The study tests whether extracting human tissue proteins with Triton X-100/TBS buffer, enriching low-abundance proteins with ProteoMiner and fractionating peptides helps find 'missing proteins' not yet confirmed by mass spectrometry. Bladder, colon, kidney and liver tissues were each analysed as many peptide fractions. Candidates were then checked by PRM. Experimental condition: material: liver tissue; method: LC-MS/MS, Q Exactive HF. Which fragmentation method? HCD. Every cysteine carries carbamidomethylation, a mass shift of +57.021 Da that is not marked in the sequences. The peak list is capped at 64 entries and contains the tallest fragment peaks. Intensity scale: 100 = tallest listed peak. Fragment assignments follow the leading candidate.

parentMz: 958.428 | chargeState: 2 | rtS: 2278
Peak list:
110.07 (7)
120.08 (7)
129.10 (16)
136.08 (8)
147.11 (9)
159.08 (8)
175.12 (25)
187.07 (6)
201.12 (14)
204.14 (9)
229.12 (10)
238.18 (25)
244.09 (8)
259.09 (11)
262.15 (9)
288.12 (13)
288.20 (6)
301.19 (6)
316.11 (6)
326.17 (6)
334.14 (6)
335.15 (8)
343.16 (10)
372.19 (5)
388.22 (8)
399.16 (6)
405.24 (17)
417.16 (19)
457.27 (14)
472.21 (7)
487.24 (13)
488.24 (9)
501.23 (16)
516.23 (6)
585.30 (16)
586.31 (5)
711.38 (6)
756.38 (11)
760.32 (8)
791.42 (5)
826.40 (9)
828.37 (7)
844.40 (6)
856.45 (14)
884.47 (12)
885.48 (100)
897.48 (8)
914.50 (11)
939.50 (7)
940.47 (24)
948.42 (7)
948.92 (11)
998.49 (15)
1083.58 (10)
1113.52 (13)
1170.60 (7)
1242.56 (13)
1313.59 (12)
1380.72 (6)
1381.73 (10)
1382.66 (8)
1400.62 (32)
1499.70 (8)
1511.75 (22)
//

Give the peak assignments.
y1 = 175.12, y2 = 335.15, y3 = 472.21, y4 = 585.30, y7 = 828.37, y9 = 998.49, y10 = 1113.52, y11 = 1242.56, y12 = 1313.59, y13 = 1400.62, y14 = 1499.70, b2 = 159.08, b3 = 288.12, b4 = 417.16, b5 = 516.23, b4-H2O = 399.16, internal GAD = 244.09, internal GEE = 316.11, internal DLGG = 343.16, imm. H = 110.07

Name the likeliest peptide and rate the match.
TGEEVSAEDLGGADLHCR (confidence 99%)

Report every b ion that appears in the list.
b2, b3, b4 and b5.

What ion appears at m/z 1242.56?
The peak at m/z 1242.56 is y11: the last 11 residues (EDLGGADLHCR), charge 1+.

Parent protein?
Methylcrotonoyl-CoA carboxylase beta chain, mitochondrial (MCCC2, Q9HCC0), residues 251 to 268.

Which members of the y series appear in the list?
y1, y2, y3, y4, y7, y9, y10, y11, y12, y13 and y14.